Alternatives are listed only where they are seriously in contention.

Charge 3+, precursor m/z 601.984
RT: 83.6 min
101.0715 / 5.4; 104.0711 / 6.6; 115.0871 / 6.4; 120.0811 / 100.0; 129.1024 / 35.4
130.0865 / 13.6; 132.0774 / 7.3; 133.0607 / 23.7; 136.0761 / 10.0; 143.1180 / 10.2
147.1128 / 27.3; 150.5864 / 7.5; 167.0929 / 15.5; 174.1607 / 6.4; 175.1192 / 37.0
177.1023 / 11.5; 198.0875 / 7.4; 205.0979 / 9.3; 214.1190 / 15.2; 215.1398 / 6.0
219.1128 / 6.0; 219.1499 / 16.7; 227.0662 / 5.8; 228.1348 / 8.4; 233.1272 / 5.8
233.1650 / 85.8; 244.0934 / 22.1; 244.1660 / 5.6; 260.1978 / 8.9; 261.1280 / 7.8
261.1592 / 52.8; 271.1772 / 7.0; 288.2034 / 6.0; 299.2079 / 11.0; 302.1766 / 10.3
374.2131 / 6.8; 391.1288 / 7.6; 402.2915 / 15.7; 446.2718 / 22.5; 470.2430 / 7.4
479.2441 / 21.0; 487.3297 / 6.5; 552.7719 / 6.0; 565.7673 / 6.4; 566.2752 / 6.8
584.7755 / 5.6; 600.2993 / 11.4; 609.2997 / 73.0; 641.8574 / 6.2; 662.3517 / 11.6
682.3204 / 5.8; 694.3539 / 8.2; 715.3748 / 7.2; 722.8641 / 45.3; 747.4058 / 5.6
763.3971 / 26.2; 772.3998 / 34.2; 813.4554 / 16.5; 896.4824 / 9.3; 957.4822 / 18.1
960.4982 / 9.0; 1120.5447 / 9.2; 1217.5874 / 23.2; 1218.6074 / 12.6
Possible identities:
  IFVGGLPYH[Carbamidomethyl]TTDASLR: medium
Precursor neutral mass: 1802.930 Da
Ions assigned:
y1: 175.12
y2: 288.20
y4: 446.27
y6: 662.35
y7: 763.40
y8: 957.48
y8^2: 479.24
y9: 1120.54
y10: 1217.59
y10^2: 609.30
y12^2: 694.35
y13^2: 722.86
y14^2: 772.40
b2: 261.16
y2-17: 271.18
y8-18^2: 470.24
y10-18^2: 600.30
a2: 233.17
internal VGG: 214.12
internal GGL: 228.13
imm F: 120.08
imm Y: 136.08

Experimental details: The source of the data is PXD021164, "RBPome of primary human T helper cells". organism=Homo sapiens. Conditions of this sample: material: CD4+ T helper cells (TH0 culture); treatment: UV crosslinking; extract: oligo-dT RNA interactome capture eluate, RNase treated. Proteins were digested with trypsin. Recorded with HCD fragmentation (instrument: Q Exactive HF).